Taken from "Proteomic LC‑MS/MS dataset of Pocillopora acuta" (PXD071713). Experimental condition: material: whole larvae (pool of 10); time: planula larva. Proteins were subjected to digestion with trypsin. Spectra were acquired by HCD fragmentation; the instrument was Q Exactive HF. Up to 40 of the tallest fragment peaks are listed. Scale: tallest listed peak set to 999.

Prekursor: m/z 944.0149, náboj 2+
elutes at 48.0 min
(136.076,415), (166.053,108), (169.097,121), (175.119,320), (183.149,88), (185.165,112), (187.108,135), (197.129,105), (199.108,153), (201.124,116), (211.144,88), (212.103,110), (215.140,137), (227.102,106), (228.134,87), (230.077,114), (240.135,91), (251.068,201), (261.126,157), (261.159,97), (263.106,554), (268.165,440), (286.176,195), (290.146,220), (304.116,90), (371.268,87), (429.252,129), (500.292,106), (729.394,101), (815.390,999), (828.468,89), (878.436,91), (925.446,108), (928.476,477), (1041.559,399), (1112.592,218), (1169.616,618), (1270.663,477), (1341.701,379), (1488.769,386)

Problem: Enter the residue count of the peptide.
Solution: Residue count: 18.

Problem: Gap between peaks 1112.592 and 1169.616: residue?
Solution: Subtraction gives 57.024, which matches the residue mass of glycine (G) (57.021).

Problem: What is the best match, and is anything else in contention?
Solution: VSVIFATGALLPAELDDR - very high

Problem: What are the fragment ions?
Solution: {"y1": 175.119, "y2": 290.146, "y7": 815.390, "y8": 928.476, "y9": 1041.559, "y10": 1112.592, "y11": 1169.616, "y12": 1270.663, "y13": 1341.701, "y14": 1488.769, "b2": 187.108, "b3": 286.176, "b2-H2O": 169.097, "b3-H2O": 268.165, "b9-H2O": 828.468, "int. LP-CO": 183.149, "int. LP": 211.144, "int. IF": 261.159}

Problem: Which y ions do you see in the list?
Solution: y1, y2, y7, y8, y9, y10, y11, y12, y13 and y14.

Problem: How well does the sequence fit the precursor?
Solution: Taking 944.0147 as the calculated m/z, the error equals +0.2 ppm.

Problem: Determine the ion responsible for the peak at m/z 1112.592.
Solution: Peak at m/z 1112.592, assigned y10: the last 10 residues (ALLPAELDDR), charge 1+.